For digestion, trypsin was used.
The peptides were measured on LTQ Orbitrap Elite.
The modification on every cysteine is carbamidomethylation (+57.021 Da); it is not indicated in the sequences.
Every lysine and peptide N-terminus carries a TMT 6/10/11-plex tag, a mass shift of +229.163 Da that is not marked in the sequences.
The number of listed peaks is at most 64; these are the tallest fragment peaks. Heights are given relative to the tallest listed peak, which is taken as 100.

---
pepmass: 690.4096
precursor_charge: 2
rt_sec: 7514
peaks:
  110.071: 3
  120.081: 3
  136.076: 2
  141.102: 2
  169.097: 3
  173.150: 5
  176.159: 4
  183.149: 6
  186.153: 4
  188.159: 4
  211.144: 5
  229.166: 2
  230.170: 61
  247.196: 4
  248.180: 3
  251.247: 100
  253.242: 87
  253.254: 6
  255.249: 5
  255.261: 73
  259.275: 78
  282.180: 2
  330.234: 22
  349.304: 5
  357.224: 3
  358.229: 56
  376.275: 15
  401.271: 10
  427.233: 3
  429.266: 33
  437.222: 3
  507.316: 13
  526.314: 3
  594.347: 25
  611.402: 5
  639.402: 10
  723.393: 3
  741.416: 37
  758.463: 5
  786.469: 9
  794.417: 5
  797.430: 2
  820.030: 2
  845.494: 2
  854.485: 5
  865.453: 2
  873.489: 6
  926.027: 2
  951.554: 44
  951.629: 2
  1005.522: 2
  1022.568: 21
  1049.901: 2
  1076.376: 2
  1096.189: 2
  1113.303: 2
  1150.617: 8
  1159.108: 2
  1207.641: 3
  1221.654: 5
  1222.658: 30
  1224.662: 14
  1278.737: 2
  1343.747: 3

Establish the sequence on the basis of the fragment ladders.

The precursor m/z of 690.4096 at charge 2+ translates to a neutral mass of 1378.805 Da.

y series | from C-terminus | start H2O + H+ (19.018):
y1 376.275: +357.257 = K(+229.16)
y2 507.316: +131.041 = M
y3 594.347: +87.031 = S
y4 741.416: +147.069 = F
y6 951.554: +210.138 = a gap that fits L/I + P (order open)
The last y ion falls 428.26 short of MH+, which corresponds to a gap that fits A + Q, after taking off the terminal +229.16 (order open)

Start at 1.007 (a proton) and follow the b series from the N-terminus:
b1 358.229: +357.222 = Q with the terminal +229.16
b2 429.266: +71.037 = A
b3 526.314: +97.048 = P
b4 639.402: +113.088 = L/I
b5 786.469: +147.067 = F
The gap from the last b ion to the whole peptide (MH+, less water) is 575.33, which corresponds to a gap, left open

matched_peptide = QAPIFSMK; calculated_mass = 1378.805 Da. Note that the steps do not separate L from I.

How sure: 99%
Ion assignments:
230.170: whole tag
358.229: b1
951.554: y6
741.416: y4
429.266: b2
594.347: y3
330.234: a1
376.275: y1
507.316: y2
639.402: b4
401.271: a2
786.469: b5
120.081: F immonium
526.314: b3
282.180: int(API)